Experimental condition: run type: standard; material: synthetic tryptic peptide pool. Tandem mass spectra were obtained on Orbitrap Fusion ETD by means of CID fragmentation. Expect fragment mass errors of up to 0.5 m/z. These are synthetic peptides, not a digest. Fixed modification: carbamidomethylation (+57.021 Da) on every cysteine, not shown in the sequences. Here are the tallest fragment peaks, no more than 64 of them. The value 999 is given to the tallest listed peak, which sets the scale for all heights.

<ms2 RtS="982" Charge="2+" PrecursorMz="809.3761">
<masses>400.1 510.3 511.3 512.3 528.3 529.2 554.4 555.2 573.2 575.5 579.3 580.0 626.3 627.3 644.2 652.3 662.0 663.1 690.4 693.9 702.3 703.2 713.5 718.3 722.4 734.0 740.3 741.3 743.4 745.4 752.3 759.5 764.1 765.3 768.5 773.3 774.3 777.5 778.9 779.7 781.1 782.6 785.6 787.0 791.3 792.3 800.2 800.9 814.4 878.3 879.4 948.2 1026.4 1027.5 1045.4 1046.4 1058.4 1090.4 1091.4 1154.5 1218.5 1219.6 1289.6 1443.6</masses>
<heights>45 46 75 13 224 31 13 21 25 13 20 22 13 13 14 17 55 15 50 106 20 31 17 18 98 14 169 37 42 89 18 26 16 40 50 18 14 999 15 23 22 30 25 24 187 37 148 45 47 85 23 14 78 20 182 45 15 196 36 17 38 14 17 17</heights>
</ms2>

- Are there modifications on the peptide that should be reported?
  Yes, namely oxidation on M6.

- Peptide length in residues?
  A total of 16 residues.

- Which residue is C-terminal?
  The residue is arginine (R).

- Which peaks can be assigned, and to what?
  400.1 y4
510.3 y5-H2O
511.3 y5-NH3
512.3 y5-NH3 iso1
528.3 y5
529.2 y5 iso1
555.2 b6-H2O
573.2 b6
693.9 y13++
740.3 y7
741.3 y7 iso1
800.2 parent-H2O++
878.3 b9
879.4 b9 iso1
1045.4 y10
1046.4 y10 iso1
1090.4 b11
1091.4 b11 iso1
1218.5 b12
1219.6 b12 iso1

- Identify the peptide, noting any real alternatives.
  SSGPPM[Oxidation]PHAPDQPGAR
Confidence: high, 99%

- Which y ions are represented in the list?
  y4, y5, y7, y10 and y13.

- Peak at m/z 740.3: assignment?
  m/z 740.3 = y7; the last 7 residues (PDQPGAR), charge 1+.